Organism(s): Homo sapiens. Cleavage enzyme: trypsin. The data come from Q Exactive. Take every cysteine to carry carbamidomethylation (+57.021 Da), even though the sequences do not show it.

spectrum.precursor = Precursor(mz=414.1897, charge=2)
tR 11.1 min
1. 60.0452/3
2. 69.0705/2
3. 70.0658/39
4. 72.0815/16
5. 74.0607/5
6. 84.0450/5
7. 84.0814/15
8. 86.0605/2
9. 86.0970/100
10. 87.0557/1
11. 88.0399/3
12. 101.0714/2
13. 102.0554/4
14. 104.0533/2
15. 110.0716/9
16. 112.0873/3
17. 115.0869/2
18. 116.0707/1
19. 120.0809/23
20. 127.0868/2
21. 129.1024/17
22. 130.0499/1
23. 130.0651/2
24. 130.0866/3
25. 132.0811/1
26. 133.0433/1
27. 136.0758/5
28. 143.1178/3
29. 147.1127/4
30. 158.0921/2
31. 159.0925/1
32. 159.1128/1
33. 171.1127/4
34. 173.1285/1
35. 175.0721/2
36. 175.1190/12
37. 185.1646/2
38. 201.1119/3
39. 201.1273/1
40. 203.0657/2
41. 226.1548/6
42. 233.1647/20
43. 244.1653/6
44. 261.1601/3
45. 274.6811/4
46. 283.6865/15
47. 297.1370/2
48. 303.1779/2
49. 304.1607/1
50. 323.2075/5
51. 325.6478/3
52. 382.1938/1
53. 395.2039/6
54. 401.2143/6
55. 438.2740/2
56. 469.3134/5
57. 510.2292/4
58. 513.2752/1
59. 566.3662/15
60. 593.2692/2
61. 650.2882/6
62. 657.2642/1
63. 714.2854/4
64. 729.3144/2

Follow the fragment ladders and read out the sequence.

Precursor: m/z 414.1897; charge: 2+; neutral mass: 826.365 Da.

y-ion series, C-terminus onward, starting at 19.018 (water plus a proton):
y1 175.1190: +156.1012 = R
y3 395.2039: +220.0849 = possibly G + Y
y4 510.2292: +115.0253 = D
y5 657.2642: +147.0350 = M(+15.99)
y6 714.2854: +57.0212 = G
From the end of the y ladder to the whole peptide (MH+): 113.09 = L/I

The steps fix LGM(+15.99)D[220.0849 Da]R, where a mass stands for residues that they leave open. L stands for leucine or isoleucine, which have the same mass.

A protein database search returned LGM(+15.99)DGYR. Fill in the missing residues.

220.0849 = GY (calculated 220.085)
The whole peptide comes to 826.364 Da, against 826.365 measured.

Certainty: 0.99
Peak identities: 86.0970 is imm. L/I, 88.0399 is imm. D, 104.0533 is imm. M, 112.0873 is imm. R-NH3, 136.0758 is imm. Y, 143.1178 is a2, 158.0921 is y1-NH3, 171.1127 is b2, 175.1190 is y1, 395.2039 is y3, 510.2292 is y4, 593.2692 is y5-CH4SO, 650.2882 is y6-CH4SO, 657.2642 is y5, 714.2854 is y6